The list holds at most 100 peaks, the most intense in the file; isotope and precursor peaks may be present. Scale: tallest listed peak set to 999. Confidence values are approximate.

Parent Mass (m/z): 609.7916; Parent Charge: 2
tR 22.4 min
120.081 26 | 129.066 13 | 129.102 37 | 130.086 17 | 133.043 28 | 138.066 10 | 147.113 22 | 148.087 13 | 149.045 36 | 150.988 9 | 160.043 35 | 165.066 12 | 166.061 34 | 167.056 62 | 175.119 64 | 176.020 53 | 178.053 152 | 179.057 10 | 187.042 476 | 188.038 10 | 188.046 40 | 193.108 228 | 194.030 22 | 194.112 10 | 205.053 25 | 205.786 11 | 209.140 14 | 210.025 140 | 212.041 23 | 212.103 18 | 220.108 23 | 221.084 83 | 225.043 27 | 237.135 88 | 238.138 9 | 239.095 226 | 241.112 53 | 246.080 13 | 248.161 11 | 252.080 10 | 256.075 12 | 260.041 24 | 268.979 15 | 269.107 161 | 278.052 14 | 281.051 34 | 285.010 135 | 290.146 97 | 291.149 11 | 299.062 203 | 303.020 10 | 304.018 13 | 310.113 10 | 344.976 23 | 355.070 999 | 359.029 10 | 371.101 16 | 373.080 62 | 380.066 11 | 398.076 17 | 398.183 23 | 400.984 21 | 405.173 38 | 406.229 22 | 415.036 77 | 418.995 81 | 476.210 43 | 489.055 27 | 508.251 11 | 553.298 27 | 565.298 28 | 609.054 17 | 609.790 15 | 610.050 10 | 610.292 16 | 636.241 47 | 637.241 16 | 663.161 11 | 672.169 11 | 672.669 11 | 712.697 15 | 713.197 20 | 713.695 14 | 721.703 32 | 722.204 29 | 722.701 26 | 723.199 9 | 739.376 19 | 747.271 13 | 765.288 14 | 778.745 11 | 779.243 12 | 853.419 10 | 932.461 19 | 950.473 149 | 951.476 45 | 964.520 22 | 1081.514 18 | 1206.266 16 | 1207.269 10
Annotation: 147.113 -> y1 +K, 248.161 -> y2 +T, 406.229 -> y4 +GT, 553.298 -> y5 +F, 739.376 -> y6 +W, 853.419 -> y7 +N, 950.473 -> y8 +P, 1081.514 -> y9 +M, 269.107 -> b2 +HM, 129.102 -> y1-H2O, 130.086 -> y1-NH3, 932.461 -> y8-H2O, 241.112 -> a2, 609.790 -> parent^2+, 120.081 -> F immonium, 610.292 -> parent^2+ isotope, 951.476 -> y8 isotope
Best match: HMPNWFGTTK
Chance of being right: 90%
Could also be: nothing close
PTMs: none
Formula: C56H79N15O14S
Monoisotopic mass: 1217.5652 Da
From protein: Cochlin (COCH, O43405)
Position in protein: 332-341
Observed mass: 1217.569 Da

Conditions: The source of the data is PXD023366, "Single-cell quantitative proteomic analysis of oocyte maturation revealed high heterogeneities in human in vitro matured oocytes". The sample originates from Homo sapiens. Recorded for this sample: material: oocyte (single cell); time: germinal vesicle stage; treatment: none (immature). The sample was digested using trypsin. The instrument was Q Exactive HF, and the fragmentation method was HCD.